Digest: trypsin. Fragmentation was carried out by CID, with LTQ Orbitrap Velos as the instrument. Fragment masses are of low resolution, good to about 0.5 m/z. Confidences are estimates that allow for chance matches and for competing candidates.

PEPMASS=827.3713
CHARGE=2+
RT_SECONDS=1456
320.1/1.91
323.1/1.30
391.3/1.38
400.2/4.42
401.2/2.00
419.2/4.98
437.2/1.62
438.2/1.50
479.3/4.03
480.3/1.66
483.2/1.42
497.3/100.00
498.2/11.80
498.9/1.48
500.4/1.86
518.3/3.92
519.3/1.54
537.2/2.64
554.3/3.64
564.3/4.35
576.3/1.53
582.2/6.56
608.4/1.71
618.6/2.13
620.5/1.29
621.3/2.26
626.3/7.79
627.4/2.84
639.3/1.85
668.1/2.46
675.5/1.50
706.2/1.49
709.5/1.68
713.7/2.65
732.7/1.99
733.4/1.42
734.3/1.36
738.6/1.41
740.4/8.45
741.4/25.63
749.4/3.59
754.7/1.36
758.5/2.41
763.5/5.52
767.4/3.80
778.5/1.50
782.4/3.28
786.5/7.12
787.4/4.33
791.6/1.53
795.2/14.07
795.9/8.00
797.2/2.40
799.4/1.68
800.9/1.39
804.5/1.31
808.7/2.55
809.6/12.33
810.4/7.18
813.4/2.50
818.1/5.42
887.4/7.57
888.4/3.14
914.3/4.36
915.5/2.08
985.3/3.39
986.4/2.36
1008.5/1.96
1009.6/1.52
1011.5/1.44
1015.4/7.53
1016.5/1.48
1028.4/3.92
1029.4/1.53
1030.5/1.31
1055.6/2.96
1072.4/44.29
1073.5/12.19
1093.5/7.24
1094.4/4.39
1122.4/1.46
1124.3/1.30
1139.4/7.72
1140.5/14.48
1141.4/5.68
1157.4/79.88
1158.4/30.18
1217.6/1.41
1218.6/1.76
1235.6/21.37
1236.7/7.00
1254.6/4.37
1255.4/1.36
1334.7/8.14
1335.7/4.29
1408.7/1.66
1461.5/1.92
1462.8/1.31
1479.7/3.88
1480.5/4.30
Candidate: TAM[Oxidation]VYGQM[Oxidation]NEPPGAR (99%)
Chemical formula: C68H108N20O24S2
Monoisotopic mass: 1652.7287 Da
Precursor mass error: -0.4 ppm
Matched intensity: 74%
Fragment assignments:
497.3 → y5
1157.4 → b10
1072.4 → y10
1158.4 → b10 M+1
741.4 → y13(2+)
1235.6 → y11
1140.5 → b10-NH3
1073.5 → y10 M+1
498.2 → y5 M+1
740.4 → y7
1334.7 → y12
626.3 → y6
1139.4 → b10-H2O
887.4 → y8
1015.4 → y9
1236.7 → y11 M+1
582.2 → b5
1141.4 → b10-NH3 M+1
419.2 → b4
400.2 → y4
1254.6 → b11
914.3 → b8
564.3 → b5-H2O
1480.5 → b14 M+1
1335.7 → y12 M+1
479.3 → y5-H2O
1028.4 → b9
1479.7 → b14
767.4 → b7
554.3 → a5
749.4 → b7-H2O
888.4 → y8 M+1
627.4 → y6 M+1
621.3 → b6-H2O
915.5 → b8 M+1
480.3 → y5-H2O M+1
1029.4 → b9 M+1
1016.5 → y9 M+1
1255.4 → b11 M+1